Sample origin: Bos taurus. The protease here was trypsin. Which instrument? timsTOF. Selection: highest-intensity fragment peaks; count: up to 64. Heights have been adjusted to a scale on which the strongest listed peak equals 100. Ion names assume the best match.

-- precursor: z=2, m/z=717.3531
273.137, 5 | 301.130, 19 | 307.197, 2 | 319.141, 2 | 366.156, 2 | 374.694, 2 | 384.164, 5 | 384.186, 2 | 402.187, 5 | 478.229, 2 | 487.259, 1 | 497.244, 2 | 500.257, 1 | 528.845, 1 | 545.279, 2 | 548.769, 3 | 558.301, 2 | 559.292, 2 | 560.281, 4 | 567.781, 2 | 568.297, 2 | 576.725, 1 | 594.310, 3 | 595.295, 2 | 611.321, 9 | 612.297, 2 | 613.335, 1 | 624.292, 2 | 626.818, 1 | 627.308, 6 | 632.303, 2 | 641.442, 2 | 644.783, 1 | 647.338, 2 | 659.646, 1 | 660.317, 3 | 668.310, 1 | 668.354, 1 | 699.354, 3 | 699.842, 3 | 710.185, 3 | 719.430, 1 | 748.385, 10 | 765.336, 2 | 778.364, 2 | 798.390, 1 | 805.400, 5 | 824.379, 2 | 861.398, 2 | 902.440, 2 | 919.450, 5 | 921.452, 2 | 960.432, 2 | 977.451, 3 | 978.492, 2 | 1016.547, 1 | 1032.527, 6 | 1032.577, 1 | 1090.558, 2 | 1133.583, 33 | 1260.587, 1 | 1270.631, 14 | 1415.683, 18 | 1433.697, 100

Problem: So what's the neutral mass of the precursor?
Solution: M = (m/z − 1.00728) × 2 = 1432.692 Da.

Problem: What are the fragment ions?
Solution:
611.321  y5
748.385  y6
374.694  y6(2+)
805.400  y7
919.450  y8
1032.527  y9
1133.583  y10
1270.631  y11
301.130  b2
960.432  b8
626.818  y11-H2O(2+)
627.308  y11-NH3(2+)
384.164  b3-H2O
497.244  b4-H2O
668.310  b6-H2O
273.137  a2
1433.697  prec

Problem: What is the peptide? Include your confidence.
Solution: YHTINGHHAEVR
Match confidence: near certain, 99%
Other possibilities: none in contention

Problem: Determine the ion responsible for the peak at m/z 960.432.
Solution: m/z 960.432 is labelled b8, which refers to the first 8 residues (YHTINGHH), charge 1+.

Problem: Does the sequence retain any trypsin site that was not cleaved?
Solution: No, none.